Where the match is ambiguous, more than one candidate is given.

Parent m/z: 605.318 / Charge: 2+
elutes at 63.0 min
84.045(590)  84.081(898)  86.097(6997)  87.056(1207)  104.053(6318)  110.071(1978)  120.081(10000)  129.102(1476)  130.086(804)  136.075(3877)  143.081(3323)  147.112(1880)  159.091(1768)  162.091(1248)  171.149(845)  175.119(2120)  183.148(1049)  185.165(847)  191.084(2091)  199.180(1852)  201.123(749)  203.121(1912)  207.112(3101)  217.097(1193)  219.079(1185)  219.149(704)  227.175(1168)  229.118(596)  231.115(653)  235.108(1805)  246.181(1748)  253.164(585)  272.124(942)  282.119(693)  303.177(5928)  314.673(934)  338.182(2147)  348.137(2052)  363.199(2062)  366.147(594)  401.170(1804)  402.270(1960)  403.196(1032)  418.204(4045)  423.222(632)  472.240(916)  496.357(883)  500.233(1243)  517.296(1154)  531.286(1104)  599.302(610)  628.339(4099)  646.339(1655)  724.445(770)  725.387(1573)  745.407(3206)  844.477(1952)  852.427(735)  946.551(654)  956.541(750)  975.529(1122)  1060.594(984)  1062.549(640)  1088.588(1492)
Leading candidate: FSMVVEDGVVK
Confidence: 99%
Competing matches: none
Mods: none
Elemental formula: C54H88N12O17S
Share of listed intensity explained: 38%
Bonds covered: 9 of 10
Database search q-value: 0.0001
Protein's organism: Felis catus
Observed mass: 1208.621 Da
Residues the ladder does not order: G8-V9
Assignments:
  84.045 imm E-18
  84.081 imm K-17
  104.053 imm M
  120.081 imm F
  129.102 y1-18
  130.086 y1-17
  147.112 y1
  207.112 a2
  217.097 b2-18
  235.108 b2
  246.181 y2
  272.124 int. DGV
  348.137 b3-18
  366.147 b3
  402.270 y4
  517.296 y5
  646.339 y6
  745.407 y7
  844.477 y8
  1062.549 y10

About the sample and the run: The sample under study is from Felis catus. Enzymatic digestion was performed using trypsin. Peptides were fragmented with HCD and the spectra were recorded on Q Exactive HF.